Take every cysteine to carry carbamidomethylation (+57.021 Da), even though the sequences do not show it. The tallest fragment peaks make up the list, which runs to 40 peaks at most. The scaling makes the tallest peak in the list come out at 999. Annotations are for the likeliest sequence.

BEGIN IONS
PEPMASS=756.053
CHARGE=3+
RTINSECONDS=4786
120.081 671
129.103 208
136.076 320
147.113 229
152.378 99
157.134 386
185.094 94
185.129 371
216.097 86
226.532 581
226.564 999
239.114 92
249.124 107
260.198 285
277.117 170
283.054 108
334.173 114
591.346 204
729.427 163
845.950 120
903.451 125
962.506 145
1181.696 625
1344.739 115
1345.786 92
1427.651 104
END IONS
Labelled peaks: 120.081 (immonium F), 1181.696 (y10), 157.134 (a2), 185.129 (b2), 136.076 (immonium Y), 260.198 (y2), 147.113 (y1), 129.103 (y1-H2O), 591.346 (y10^2+), 277.117 (internal FE), 729.427 (y6), 903.451 (y16^2+), 845.950 (y15^2+), 1344.739 (y11), 249.124 (internal FE-CO), 216.097 (internal TGG)
Proposed peptide: ALFEDTGGMYPELITRPDIK
Confidence: 90%
Formula: C102H160N24O32S | Share of listed intensity explained: 63% | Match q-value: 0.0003 | Measured neutral mass: 2265.137 Da | Order taken from the database: A1-L2, F3-E4, T6-M9, P11-I14, T15-D18

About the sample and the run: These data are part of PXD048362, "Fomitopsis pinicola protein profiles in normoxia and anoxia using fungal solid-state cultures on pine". Source organism: Fomitopsis pinicola. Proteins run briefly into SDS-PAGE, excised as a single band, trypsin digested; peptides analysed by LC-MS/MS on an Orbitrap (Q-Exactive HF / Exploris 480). The proteins were cleaved with trypsin. Instrument | Orbitrap Exploris 480.